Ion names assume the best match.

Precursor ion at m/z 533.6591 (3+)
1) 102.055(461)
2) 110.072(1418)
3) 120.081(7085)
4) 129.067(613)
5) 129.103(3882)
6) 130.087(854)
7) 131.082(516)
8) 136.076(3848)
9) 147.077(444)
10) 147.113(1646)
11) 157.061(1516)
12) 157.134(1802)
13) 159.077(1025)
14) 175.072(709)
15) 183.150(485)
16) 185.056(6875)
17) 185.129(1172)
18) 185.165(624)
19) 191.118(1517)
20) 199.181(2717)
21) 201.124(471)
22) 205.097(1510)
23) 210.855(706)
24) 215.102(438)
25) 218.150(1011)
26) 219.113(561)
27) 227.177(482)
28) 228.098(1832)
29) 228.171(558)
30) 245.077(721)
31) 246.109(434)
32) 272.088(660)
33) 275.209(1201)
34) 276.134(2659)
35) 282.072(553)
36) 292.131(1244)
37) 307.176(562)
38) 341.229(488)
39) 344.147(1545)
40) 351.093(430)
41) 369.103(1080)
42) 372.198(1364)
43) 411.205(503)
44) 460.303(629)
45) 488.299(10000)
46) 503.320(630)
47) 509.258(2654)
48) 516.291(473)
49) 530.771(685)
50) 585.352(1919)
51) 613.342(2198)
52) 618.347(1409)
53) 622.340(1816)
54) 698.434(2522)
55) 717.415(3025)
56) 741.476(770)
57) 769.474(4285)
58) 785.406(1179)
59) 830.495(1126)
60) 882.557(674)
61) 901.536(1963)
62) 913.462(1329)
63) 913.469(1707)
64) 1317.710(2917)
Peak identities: 147.113 (y1+); 275.209 (y2+); 503.320 (y4+); 618.347 (y5+); 717.415 (y6+); 830.495 (y7+); 901.536 (y8+); 341.229 (b3+); 488.299 (b4+); 585.352 (b5+); 698.434 (b6+); 769.474 (b7+); 882.557 (b8+); 129.103 (y1-H2O+); 130.087 (y1-NH3+); 460.303 (a4+); 741.476 (a7+); 344.147 (VDE internal); 102.055 (imm(E)); 120.081 (imm(F))
Likeliest peptide: RLAFPLAIVDEVKK
Reliability: 99%
Elemental formula: C75H127N19O19
Calculated monoisotopic mass: 1597.9556 Da
Precursor error: -0.1 ppm
Cleavages seen: 10 of 13
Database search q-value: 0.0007
Protein: Probable NADH-dependent flavin oxidoreductase YqiG (yqiG, P54524)
Location: 198-211
Taxon: Bacillus subtilis

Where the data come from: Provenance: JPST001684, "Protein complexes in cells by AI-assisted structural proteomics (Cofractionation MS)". Sample species: Bacillus subtilis subsp. subtilis str. 168. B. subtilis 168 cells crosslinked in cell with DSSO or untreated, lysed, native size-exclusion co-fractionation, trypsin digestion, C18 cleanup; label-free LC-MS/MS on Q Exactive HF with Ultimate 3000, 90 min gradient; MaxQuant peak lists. Conditions of this sample: strain: 168. The protease used was trypsin.